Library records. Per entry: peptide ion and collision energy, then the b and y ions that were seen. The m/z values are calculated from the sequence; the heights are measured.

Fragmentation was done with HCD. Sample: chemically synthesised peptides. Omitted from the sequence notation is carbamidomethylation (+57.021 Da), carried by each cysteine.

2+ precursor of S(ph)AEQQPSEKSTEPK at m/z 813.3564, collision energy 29
244.166;0.52 = y2
368.085;0.09 = b3
373.208;0.03 = y3
474.256;0.03 = y4
496.144;0.09 = b4
501.759;0.03 = y9^2
561.288;0.06 = y5
565.788;0.03 = y10^2
624.203;0.09 = b5
629.817;0.29 = y11^2
689.383;0.09 = y6
694.339;0.16 = y12^2
729.857;0.14 = y13^2
818.425;0.03 = y7
905.457;0.03 = y8
1002.510;1.00 = y9
1130.569;0.15 = y10
1258.627;0.07 = y11
1382.547;0.11 = b12

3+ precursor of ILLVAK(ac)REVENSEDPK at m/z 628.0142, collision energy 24
227.175;0.24 = b2
244.166;0.24 = y2
340.259;0.08 = b3
439.328;0.02 = b4
483.311;0.03 = b8^2
532.845;0.01 = b9^2
597.366;0.01 = b10^2
601.786;0.02 = y10^2
686.839;0.06 = y11^2
689.310;0.02 = y6
722.357;0.26 = y12^2
771.892;0.38 = y13^2
818.353;0.04 = y7
819.938;0.04 = b14^2
828.434;1.00 = y14^2
884.976;0.17 = y15^2
1064.683;0.01 = b9

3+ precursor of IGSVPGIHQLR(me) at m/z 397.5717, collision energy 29
171.113;0.07 = b2
189.135;0.07 = y1
258.145;0.02 = b3
284.172;0.09 = y4^2
302.219;0.04 = y2
340.714;0.03 = y5^2
369.224;0.09 = y6^2
417.751;1.00 = y7^2
430.277;0.11 = y3
467.285;0.03 = y8^2
539.312;0.03 = y10^2
567.336;0.23 = y4
680.420;0.04 = y5
737.442;0.13 = y6
834.494;0.49 = y7

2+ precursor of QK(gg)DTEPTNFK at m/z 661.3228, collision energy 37
147.113;0.35 = y1
294.181;0.36 = y2
408.224;0.25 = y3
509.272;0.12 = y4
606.325;1.00 = y5
735.367;0.13 = y6
836.415;0.30 = y7
951.442;0.33 = y8